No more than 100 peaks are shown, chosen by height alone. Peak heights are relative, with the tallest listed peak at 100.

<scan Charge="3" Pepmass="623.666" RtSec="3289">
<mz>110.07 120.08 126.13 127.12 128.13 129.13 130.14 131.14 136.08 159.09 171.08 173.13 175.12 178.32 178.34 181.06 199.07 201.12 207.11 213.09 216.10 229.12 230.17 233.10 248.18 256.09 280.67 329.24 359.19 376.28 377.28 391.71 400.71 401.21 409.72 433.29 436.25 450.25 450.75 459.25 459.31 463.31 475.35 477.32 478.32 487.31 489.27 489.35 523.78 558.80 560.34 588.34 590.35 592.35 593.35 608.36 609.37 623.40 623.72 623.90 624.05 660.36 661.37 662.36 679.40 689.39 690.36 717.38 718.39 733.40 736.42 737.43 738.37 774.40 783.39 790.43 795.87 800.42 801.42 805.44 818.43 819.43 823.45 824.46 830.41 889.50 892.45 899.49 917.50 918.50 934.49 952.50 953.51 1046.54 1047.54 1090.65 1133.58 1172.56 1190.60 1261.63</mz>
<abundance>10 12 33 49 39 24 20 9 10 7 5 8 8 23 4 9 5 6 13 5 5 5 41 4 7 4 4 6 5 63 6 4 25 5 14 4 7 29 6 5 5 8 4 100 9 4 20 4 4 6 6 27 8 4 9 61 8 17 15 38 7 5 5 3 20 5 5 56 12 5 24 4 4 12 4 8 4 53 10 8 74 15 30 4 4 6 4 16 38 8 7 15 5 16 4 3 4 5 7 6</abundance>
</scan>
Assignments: reporter ion (126.13), reporter ion (127.12), reporter ion (128.13), reporter ion (129.13), reporter ion (130.14), reporter ion (131.14), int TV-CO (173.13), int TV (201.12), int SGA (216.10), int VE (229.12), whole tag (230.17), int MT (233.10), b1 (329.24), y1 (376.28), y1 M+1 (377.28), y2-H2O (459.31), y2 (477.32), y2 M+1 (478.32), b2 (489.27), a3 (560.34), b3 (588.34), y3-H2O (590.35), y3 (608.36), y3 M+1 (609.37), y4 (679.40), a4 (689.39), b4 (717.38), y5 (736.42), y5 M+1 (737.43), a5 (790.43), b5-H2O (800.42), b5-H2O M+1 (801.42), y6-H2O (805.44), b5 (818.43), b5 M+1 (819.43), y6 (823.45), y6 M+1 (824.46), a6 (889.50), b6-H2O (899.49), b6 (917.50), b6 M+1 (918.50), y7-H2O (934.49), y7 (952.50), b7 (1046.54), b7 M+1 (1047.54), b9 (1190.60), b10 (1261.63)
Best match: [TMT6plex]-VC[Carbamidomethyl]VETVESGAMTK[TMT6plex] - confident, 99%
Modified residues: a TMT 6/10/11-plex tag on the N-terminus, carbamidomethylation on C2 and a TMT 6/10/11-plex tag on K13 | Explained intensity: 70% | Cleavages seen: 12 of 12 | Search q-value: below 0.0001

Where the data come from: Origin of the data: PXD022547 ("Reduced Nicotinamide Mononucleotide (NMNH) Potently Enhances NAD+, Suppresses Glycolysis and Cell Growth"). The specimen is from Homo sapiens. Sample conditions: material: cultured cells. Proteins were digested with trypsin. Precursors were fragmented using HCD; instrument: Orbitrap Fusion Lumos.